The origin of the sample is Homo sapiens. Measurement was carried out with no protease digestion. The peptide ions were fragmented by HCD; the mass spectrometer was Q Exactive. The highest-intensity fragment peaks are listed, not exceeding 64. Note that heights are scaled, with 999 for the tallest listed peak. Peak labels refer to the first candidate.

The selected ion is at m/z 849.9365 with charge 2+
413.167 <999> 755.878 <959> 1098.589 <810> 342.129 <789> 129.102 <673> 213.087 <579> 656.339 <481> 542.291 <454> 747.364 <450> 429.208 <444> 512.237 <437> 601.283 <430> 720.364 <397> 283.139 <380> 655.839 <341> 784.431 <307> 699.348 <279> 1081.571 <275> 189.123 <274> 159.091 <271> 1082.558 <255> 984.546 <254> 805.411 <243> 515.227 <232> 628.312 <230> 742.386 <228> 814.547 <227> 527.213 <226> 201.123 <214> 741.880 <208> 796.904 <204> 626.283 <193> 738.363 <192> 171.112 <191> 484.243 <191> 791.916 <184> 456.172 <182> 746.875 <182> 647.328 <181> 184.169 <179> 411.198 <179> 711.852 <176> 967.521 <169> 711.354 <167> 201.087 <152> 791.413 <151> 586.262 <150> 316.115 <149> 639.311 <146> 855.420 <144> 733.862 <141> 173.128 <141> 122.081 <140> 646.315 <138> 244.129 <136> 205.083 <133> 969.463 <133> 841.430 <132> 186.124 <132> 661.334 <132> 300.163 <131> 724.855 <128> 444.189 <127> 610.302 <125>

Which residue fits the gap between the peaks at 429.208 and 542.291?
A gap of 113.083 fits leucine or isoleucine (L/I), residue mass 113.084.

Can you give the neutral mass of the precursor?
Take the m/z, subtract 1.00728, multiply what remains by 2, and you get 1697.858 Da.

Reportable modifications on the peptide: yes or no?
Negative.

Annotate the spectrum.
413.17: internal-PDEA
755.88: b(14)^2
1098.59: b(10)
342.13: internal-PDE
213.09: internal-PD
656.34: b(6)
542.29: b(5)
747.36: b(14)-17^2
429.21: b(4)
512.24: internal-PDEAV
601.28: y(6)
720.36: b(13)^2
283.14: b(3)-17
655.84: b(12)^2
784.43: b(7)
1081.57: b(10)-17
189.12: y(2)
984.55: b(9)
805.41: b(15)^2
201.12: internal-SI
796.90: b(15)-17^2
171.11: y(2)-18
456.17: internal-NPDE
746.88: b(14)-18^2
647.33: b(12)-17^2
411.20: b(4)-18
711.85: b(13)-17^2
967.52: b(9)-17
711.35: b(13)-18^2
201.09: internal-EA
316.12: internal-DEA
639.31: b(6)-17
173.13: internal-SI-28
841.43: precursor-17^2
186.12: internal-GK
300.16: b(3)

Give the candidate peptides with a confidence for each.
1) NGKELNKSINPDEAVA (high, 99%)

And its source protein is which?
Heat shock-related 70 kDa protein 2 (HSPA2, P54652), residues 358 to 373 (not unique: other genes encoding it, 2).

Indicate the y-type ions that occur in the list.
y2 and y6.

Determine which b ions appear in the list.
b3, b4, b5, b6, b7, b9, b10, b12, b13, b14 and b15.

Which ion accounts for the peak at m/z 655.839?
The signal at m/z 655.839 is annotated b(12)^2: the first 12 residues (NGKELNKSINPD), charge 2+.